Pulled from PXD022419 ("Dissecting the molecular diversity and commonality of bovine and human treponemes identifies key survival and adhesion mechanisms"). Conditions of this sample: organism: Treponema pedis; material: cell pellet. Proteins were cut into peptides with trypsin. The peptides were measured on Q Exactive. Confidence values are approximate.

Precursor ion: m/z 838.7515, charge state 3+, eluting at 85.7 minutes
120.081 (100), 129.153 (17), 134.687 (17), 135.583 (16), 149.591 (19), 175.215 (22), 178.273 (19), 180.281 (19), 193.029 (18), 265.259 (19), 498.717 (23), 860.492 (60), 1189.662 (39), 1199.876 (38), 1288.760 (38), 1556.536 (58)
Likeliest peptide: C[Carbamidomethyl]NSIDFGDFGLVSLEPFLLTNR (uncertain, 60%)
Neutral mass: 2513.233 Da
Fragment annotation:
- 120.081: F immonium
- 860.492: y7+
- 1189.662: y10+